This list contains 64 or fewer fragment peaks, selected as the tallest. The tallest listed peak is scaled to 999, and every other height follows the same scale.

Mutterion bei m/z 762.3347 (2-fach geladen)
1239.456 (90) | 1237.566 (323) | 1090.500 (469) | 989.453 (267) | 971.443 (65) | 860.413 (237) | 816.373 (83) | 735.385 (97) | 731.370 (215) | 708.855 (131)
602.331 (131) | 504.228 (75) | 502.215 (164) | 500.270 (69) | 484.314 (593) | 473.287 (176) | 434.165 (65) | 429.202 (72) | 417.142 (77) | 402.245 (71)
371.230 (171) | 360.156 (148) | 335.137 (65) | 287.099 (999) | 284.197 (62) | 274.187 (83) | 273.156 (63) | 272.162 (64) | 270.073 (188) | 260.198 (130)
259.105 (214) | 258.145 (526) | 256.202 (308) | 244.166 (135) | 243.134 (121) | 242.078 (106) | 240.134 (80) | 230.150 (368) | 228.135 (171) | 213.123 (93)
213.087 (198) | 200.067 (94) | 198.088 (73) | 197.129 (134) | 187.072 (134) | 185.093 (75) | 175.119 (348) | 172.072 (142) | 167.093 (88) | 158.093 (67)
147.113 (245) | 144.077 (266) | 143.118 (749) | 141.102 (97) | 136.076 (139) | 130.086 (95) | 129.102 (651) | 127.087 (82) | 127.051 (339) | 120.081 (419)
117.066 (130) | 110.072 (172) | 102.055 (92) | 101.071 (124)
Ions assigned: 175.119 is y1, 274.187 is y2, 402.245 is y3, 473.287 is y4, 602.331 is y5, 731.370 is y6, 860.413 is y7, 989.453 is y8, 1090.500 is y9, 1237.566 is y10, 172.072 is b1, 287.099 is b2, 434.165 is b3, 158.093 is y1-NH3, 971.443 is y8-H2O, 270.073 is b2-NH3, 417.142 is b3-NH3, 144.077 is a1, 259.105 is a2, 101.071 is imm. Q, 102.055 is imm. E, 120.081 is imm. F
ID: [+57.0215]-NDFTEEEEAQVR
Match probability: 80%
Alternatives: another sequence or form (20%)
Precursor neutral mass: 1522.655 Da

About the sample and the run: The sample derives from Homo sapiens. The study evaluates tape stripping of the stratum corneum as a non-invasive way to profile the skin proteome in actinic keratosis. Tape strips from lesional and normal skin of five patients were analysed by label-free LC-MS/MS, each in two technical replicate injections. Tape-stripped stratum corneum; RapiGest extraction with sonication and heating, TCEP reduction, iodoacetamide alkylation, trypsin digestion, Oasis HLB desalting; label-free LC-MS/MS on Q Exactive. Digestion enzyme: trypsin. For these measurements the instrument was Q Exactive and fragmentation was done by HCD.